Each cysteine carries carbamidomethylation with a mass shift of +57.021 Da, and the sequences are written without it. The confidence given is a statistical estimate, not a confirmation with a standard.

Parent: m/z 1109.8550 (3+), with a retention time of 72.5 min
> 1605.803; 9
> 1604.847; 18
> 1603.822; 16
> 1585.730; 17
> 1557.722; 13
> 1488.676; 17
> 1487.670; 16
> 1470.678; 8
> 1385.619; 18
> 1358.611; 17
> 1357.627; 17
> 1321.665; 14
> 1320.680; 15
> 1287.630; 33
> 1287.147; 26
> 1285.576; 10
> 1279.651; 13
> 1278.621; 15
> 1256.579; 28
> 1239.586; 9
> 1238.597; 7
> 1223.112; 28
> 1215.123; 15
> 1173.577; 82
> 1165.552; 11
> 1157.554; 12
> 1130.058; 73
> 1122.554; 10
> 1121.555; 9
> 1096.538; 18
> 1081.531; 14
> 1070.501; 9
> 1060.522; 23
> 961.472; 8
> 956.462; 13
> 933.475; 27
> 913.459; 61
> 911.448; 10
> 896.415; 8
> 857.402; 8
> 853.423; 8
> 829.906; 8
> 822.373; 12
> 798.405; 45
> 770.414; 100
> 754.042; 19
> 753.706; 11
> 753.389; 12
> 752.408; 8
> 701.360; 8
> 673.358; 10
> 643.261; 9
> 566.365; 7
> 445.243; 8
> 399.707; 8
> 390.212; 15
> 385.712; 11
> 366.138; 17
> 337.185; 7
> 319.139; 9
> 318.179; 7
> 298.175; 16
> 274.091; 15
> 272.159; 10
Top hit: unidentified

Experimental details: Sampled organism(s): Homo sapiens. Conditions of this sample: material: saliva. Protein cleavage by trypsin. MS instrument: Q Exactive | fragmentation: HCD.